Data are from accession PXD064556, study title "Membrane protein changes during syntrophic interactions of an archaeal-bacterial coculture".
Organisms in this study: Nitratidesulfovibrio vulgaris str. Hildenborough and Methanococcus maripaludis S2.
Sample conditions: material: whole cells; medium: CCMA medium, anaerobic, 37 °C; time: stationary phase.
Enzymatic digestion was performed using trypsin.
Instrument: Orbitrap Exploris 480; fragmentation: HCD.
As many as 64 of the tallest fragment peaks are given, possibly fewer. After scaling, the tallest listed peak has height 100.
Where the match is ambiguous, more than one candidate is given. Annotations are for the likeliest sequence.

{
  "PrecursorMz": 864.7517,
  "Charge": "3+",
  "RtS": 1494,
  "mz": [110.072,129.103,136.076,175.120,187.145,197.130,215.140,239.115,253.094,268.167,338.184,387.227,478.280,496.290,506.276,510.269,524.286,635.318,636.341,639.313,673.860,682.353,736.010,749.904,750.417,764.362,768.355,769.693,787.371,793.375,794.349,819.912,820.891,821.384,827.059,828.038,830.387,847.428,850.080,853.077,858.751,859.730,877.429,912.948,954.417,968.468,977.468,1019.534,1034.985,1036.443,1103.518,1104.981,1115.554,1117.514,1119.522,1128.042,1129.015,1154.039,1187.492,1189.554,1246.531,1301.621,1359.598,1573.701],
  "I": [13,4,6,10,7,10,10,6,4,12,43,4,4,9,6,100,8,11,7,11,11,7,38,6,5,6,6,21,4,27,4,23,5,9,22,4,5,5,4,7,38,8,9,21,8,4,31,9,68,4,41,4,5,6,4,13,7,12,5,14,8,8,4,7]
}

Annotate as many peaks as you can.
175.120  y1 +R
338.184  y2 +Y
635.318  y5 +PAE
764.362  y6 +E
1019.534  y8 +VR
510.269  y8++
673.860  y11++ +IVD
819.912  y13++ +YE
877.429  y14++ +D
912.948  y15++ +A
977.468  y16++ +E
1034.985  y17++ +D
1103.518  y18++ +H
1154.039  y19++ +T
769.693  y19+++
1189.554  y20++ +A
793.375  y20+++
827.059  y21+++ +T
215.140  b2 +LT
387.227  b4 +AT
524.286  b5 +H
639.313  b6 +D
768.355  b7 +E
954.417  b9 +AD
1246.531  b11 +YE
1359.598  b12 +I
1573.701  b14 +VD
1128.042  b20++
968.468  y16-H2O++
197.130  b2-H2O
268.167  b3-H2O
506.276  b5-H2O
821.384  b8-H2O
1119.522  b20-NH3++
187.145  a2
496.290  a5
858.751  parent-H2O+++
239.115  internal TH
253.094  internal HD
110.072  Imm-H
136.076  Imm-Y

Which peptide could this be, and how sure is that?
LTATHDEADYEIVDVREPAEYR - almost certain